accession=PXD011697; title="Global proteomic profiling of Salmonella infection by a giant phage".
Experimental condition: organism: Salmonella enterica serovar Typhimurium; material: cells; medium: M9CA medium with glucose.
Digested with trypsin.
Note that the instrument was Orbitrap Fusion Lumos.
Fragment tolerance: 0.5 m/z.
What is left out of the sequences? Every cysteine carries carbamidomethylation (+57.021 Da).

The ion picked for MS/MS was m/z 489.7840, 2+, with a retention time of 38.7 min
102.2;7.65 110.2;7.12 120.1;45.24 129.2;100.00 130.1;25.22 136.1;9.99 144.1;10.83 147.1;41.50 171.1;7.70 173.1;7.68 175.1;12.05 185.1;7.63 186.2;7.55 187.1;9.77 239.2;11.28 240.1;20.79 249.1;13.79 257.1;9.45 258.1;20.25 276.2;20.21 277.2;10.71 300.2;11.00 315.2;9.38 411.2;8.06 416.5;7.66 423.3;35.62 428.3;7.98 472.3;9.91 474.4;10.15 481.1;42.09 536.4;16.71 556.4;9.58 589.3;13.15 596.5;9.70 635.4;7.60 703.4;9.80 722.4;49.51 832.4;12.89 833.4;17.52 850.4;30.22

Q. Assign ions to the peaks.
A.
- y1 +K, 147.1
- y2 +E, 276.2
- y3 +F, 423.3
- y4 +I, 536.4
- y5 +V, 635.4
- y6 +S, 722.4
- y7 +Q, 850.4
- b2 +KQ, 257.1
- b5 +SVI, 556.4
- b6 +F, 703.4
- b7 +E, 832.4
- y1-H2O, 129.2
- y2-H2O, 258.1
- y7-NH3, 833.4
- b2-H2O, 239.2
- b2-NH3, 240.1
- prec-H2O++, 481.1
- immonium F, 120.1

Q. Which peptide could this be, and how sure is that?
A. KQSVIFEK - 0.99